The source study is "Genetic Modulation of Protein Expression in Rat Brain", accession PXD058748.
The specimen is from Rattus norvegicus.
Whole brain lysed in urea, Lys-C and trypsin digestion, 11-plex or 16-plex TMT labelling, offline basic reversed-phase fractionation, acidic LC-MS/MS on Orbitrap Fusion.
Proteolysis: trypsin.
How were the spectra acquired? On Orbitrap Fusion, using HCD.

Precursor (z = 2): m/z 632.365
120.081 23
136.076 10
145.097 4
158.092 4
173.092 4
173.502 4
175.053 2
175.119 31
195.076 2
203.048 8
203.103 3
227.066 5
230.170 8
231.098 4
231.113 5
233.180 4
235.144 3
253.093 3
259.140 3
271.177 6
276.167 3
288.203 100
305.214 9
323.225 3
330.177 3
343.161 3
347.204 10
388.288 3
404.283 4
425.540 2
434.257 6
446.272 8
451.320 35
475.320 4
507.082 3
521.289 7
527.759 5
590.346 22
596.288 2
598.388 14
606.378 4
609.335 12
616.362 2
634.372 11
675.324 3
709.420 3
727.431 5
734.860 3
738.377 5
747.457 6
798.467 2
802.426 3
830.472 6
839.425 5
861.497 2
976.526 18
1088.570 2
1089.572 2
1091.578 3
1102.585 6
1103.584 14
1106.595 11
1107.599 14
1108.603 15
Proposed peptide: (+304.21)-ESILNDIR
Confidence: 0.99
PTMs: a TMTpro tag on the N-terminus | Residues whose order the peaks leave open: none
Assigned peaks: 158.092 [y1-NH3+], 175.119 [y1+], 259.140 [y4++], 271.177 [y2-NH3+], 288.203 [y2+], 305.214 [intact tag], 343.161 [int. LND], 434.257 [b1+], 521.289 [b2+], 606.378 [a3+], 616.362 [b3-H2O+], 634.372 [b3+], 747.457 [b4+], 830.472 [y7+], 861.497 [b5+], 976.526 [b6+]